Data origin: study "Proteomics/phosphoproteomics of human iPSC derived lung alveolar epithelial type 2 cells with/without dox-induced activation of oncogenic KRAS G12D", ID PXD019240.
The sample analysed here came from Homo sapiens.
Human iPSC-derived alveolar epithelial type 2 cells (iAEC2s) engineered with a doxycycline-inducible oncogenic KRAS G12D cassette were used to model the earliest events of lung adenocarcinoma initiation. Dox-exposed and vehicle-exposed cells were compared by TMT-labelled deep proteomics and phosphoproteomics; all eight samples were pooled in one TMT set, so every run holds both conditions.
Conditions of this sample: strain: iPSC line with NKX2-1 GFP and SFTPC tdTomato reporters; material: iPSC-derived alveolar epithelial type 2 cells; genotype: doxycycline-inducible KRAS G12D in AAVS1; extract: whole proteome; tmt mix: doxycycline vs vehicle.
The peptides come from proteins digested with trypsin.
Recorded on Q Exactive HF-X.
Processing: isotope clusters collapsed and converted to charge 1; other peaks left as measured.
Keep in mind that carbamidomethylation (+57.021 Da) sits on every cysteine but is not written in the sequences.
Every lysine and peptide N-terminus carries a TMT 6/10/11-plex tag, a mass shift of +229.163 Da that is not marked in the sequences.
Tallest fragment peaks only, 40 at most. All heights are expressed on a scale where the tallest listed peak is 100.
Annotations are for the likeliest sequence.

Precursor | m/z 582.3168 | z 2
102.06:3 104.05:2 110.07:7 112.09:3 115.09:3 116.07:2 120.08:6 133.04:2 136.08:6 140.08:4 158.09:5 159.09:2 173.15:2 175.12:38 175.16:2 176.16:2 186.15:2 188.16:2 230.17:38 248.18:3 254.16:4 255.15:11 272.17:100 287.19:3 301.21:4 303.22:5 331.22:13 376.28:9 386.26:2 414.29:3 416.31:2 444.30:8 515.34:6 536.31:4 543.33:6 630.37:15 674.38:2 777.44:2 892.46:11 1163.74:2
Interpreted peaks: y2 at 272.17; tag ion at 230.17; y1 at 175.12; b4 at 630.37; b1 at 331.22; b6 at 892.46; y2-NH3 at 255.15; b2 at 444.30; imm. F at 120.08; b3 at 515.34; a1 at 303.22; y1-NH3 at 158.09; y2-H2O at 254.16; imm. R-NH3 at 112.09; a2 at 416.31; b5 at 777.44
Possible peptides:
* TLADFDPR, probability 99%
Molecular formula: C49[13C]4H83N12[15N]O16 | Calculated monoisotopic mass: 1162.6185 Da | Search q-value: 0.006 | Protein: Ephrin type-A receptor 2 (EPHA2, P29317) | Protein positions: 883-890 | Measured neutral mass: 1162.619 Da | Residues whose order the peaks leave open: none